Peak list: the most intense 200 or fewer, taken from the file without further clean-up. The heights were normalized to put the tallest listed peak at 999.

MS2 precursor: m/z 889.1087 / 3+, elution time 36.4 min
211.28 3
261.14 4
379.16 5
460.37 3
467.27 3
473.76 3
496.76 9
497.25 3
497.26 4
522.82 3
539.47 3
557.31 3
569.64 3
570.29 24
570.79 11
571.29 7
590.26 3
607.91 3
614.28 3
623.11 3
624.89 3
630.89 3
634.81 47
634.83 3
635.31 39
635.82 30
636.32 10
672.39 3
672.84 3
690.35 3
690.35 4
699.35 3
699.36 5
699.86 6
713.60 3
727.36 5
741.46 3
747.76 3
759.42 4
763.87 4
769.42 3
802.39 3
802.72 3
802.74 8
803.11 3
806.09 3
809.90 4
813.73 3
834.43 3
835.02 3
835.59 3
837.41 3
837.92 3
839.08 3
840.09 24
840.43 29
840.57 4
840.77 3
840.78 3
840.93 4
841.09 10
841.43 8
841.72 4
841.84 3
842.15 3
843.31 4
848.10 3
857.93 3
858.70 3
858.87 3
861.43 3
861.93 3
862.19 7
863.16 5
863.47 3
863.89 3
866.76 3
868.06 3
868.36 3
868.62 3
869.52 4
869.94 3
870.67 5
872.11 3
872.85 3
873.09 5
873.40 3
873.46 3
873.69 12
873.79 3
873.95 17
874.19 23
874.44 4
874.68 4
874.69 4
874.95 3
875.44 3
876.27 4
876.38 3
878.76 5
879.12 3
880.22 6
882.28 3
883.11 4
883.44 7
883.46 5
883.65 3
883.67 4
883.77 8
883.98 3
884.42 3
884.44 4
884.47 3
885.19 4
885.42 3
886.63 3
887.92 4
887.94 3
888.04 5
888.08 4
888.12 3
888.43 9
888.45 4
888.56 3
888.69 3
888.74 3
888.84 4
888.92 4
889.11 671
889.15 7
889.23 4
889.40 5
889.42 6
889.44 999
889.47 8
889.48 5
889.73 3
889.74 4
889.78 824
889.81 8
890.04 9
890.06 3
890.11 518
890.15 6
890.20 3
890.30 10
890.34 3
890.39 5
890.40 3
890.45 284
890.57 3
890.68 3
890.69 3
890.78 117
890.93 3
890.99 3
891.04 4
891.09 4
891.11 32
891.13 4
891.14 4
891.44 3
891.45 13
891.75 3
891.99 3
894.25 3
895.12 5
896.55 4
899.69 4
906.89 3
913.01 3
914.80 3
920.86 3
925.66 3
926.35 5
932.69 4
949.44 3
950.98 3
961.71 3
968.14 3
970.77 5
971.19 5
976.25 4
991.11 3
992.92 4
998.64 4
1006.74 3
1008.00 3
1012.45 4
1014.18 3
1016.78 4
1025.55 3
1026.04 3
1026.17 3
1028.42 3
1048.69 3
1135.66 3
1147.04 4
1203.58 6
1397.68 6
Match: [Gln->pyro-Glu]-QRAKVAMSHFEPSEYIRYDLLE 60%
Precursor neutral mass: 2664.304 Da
Ion assignments:
- y2, 261.14
- b4, 467.27
- b9^2, 496.76
- b9^2 M+1, 497.26
- b10^2, 570.29
- b10^2 M+1, 570.79
- b10^2 M+2, 571.29
- b11^2, 634.81
- b11^2 M+1, 635.31
- b11^2 M+2, 635.82
- b11^2 M+3, 636.32
- y11-18^2, 690.35
- y11^2, 699.35
- y12^2, 763.87
- y13^2, 837.41
- y13^2 M+1, 837.92
- b15-18^2, 863.89
- parent-18^3, 883.11
- parent-18^3 M+1, 883.44
- parent^3, 889.11
- y15^2, 949.44
- y11, 1397.68

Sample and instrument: Material from Mus musculus was analysed. Proteolytic digestion was not part of the sample preparation. Instrument of acquisition: timsTOF HT.